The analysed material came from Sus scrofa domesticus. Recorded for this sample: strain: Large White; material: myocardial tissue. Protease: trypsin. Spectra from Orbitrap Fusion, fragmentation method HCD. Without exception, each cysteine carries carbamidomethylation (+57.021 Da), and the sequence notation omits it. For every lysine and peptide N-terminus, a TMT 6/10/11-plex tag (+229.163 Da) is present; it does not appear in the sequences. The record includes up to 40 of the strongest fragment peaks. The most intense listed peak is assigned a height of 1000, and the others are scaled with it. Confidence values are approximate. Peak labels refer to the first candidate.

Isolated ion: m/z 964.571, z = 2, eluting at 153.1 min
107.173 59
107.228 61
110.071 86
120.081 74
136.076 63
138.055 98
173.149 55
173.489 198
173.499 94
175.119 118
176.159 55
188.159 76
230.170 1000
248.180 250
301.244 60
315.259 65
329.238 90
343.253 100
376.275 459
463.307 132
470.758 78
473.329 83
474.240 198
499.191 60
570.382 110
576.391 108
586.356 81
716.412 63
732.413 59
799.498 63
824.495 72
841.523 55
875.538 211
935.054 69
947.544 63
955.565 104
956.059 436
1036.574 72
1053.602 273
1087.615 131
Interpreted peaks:
y1 +K: 376.275
y2 +S: 463.307
y3 +L: 576.391
y6 +LGE: 875.538
y8 +PD: 1087.615
b1 +L: 343.253
b3 +GW: 586.356
b5 +VR: 841.523
b7 +PD: 1053.602
b5-NH3: 824.495
b7-NH3: 1036.574
a1: 315.259
prec-H2O++: 955.565
prec-NH3++: 956.059
cleaved tag: 230.170
Sequence: LGWVRPDLGELSK 99%
PTMs: only the fixed ones
Elemental formula: C83[13C]8H148N20[15N]2O23
Calculated monoisotopic mass: 1927.1297 Da
Intensity explained: 59%
Cleavages seen: 7 of 12
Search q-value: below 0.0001
Observed mass: 1927.127 Da